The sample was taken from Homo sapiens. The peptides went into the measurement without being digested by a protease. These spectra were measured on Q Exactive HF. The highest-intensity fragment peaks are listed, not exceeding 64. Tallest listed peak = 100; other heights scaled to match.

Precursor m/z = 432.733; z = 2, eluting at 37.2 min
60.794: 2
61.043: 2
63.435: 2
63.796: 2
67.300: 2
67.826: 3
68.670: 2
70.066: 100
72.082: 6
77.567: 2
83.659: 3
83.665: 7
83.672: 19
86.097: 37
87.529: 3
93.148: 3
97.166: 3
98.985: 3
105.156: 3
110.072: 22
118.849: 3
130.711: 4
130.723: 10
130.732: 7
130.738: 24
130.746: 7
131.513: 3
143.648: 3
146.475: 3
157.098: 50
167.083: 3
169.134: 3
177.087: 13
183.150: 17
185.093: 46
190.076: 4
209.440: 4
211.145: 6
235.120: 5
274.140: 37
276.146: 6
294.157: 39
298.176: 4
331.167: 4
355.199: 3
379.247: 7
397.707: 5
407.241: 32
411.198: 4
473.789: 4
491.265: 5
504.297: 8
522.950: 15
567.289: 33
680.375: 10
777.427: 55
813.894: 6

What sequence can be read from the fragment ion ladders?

With a charge of 2+, the precursor at m/z 432.733 amounts to 863.451 Da as a neutral molecule.

y ladder, read from the C-terminal end, beginning with water plus a proton (19.018):
y2 177.087: +158.069 = a gap that fits A + S, or G + T (order open)
y3 274.140: +97.053 = P
y4 411.198: +137.058 = H
y ion 567.289: +156.091 = a gap that fits R, or G + V (order open)
y ion 680.375: +113.086 = L/I
y ion 777.427: +97.052 = P
Last y -> MH+ (whole peptide): 87.03 = S

Starting from a proton (1.007), the b series reads from the N-terminus:
b2 185.093: +184.086 = a gap that fits P + S (order open)
b3 298.176: +113.083 = L/I
b4 355.199: +57.023 = G

Given the precursor mass, the b ion at 355.199 and the y ion at 411.198 break bonds that are 99.07 apart: V

Reading, N- to C-terminus: SPLGVHP[158.069 Da] (unresolved stretches are given as masses). L is written for L/I.

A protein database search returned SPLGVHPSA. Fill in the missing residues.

The gap of 158.069 is SA, calculated 158.069.
Peptide mass: 863.450 Da (calculated).

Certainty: 0.99
Peak annotations: 70.066: imm(P) | 777.427: y8 | 157.098: a2 | 185.093: b2 | 294.157: int GVH | 274.140: y3 | 86.097: imm(L/I) | 567.289: y6 | 407.241: int LGVH | 110.072: imm(H) | 183.150: int PL-CO | 177.087: y2 | 680.375: y7 | 504.297: int PLGVH | 72.082: imm(V) | 211.145: int PL | 235.120: int HP | 411.198: y4 | 298.176: b3 | 355.199: b4 | 167.083: b2-H2O